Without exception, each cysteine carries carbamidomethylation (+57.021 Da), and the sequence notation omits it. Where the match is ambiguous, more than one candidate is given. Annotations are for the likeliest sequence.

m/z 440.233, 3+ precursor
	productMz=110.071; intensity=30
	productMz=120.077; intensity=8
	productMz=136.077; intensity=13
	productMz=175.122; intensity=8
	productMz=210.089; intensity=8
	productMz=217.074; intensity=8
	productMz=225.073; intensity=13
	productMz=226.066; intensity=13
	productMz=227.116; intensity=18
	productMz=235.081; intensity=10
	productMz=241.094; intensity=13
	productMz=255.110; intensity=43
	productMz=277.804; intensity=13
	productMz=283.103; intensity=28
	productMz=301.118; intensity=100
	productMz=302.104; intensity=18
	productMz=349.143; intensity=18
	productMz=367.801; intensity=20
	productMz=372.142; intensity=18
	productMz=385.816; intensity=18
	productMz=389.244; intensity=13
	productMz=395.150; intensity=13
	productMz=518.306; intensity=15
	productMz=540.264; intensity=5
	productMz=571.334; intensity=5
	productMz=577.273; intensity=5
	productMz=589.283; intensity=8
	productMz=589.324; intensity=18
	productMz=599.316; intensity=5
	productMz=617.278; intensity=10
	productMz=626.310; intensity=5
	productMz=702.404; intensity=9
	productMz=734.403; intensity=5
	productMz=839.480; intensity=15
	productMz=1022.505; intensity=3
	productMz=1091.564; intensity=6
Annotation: 175.12 y1 +R, 389.24 y3 +TL, 518.31 y4 +E, 589.32 y5 +A, 702.40 y6 +L, 839.48 y7 +H, 1091.56 y9 +HD, 617.28 b5, 571.33 y5-H2O, 589.28 a5, 110.07 imm H
Proposed peptide: NIHDHLAETLR (99%)
Elemental formula: C56H91N19O18; Calculated mass: 1317.6789 Da; Cleavages seen: 7 of 10; Protein match: Protein SIEVE ELEMENT OCCLUSION B (SEOB, Q9SS87); Location: 284-294; Order not fixed by the main ion series: N1-I2, H3-D4, T9-L10

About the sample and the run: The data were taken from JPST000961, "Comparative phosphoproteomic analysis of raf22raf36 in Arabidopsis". Species of origin: Arabidopsis thaliana. Digested with trypsin. Acquisition was done on TripleTOF 5600.